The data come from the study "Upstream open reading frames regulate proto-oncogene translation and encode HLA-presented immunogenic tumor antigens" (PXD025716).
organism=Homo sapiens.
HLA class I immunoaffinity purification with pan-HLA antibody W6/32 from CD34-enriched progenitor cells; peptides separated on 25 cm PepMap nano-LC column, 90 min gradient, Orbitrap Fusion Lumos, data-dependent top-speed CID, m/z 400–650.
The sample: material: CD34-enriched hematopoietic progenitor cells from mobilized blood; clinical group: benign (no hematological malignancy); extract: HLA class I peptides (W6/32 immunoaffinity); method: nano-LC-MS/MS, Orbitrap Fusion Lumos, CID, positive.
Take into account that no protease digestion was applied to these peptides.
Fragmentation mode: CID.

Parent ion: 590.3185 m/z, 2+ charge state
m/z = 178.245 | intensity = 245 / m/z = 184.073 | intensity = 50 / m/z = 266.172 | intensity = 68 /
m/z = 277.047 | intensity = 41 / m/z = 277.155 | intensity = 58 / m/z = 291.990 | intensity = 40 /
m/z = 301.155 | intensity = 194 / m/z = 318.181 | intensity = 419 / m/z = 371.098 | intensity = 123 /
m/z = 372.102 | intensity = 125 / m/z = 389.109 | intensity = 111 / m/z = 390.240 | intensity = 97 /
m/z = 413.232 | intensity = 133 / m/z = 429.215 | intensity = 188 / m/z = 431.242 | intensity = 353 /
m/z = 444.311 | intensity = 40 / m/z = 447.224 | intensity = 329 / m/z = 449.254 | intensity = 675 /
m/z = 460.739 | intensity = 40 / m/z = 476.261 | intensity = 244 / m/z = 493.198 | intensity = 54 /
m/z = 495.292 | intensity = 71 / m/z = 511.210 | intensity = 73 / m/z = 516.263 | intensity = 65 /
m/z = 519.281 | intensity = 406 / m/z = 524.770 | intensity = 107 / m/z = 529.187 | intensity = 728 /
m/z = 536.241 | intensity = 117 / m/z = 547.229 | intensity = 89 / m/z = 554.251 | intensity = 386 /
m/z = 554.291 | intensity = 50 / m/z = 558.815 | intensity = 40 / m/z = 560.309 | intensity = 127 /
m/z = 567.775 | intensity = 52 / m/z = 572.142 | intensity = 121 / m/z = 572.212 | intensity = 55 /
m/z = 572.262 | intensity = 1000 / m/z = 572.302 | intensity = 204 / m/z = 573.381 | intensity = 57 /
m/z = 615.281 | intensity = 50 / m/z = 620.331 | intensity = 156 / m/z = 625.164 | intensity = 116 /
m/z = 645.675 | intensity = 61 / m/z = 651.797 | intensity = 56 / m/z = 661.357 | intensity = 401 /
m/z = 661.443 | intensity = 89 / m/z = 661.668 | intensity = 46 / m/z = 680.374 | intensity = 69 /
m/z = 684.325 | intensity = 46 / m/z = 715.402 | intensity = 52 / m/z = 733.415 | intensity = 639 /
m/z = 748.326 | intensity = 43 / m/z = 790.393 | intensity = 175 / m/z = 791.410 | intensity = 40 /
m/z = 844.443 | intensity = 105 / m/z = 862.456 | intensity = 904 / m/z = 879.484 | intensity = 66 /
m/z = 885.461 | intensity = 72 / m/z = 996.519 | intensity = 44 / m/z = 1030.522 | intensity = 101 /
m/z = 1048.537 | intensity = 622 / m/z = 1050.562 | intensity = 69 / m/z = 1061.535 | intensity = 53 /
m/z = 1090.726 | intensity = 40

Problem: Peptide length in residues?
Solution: Length: 9 residues.

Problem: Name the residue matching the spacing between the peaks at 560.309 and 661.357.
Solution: The distance between the peaks is 101.048, which fits the residue mass of threonine (T), 101.048.

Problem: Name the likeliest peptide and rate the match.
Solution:
- YLLETLEWL	firm

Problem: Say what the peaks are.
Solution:
b7	862.456
b6	733.415
b8	1048.537
y2	318.181
b4	519.281
y5	661.357
y3	447.224
y3-H2O	429.215
y6	790.393
b5	620.331
y4	560.309
b7-H2O	844.443
b8-H2O	1030.522
b3	390.240
b2	277.155
b6-H2O	715.402

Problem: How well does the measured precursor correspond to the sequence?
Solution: The calculated m/z comes out at 590.3184, for an error of +0.1 ppm.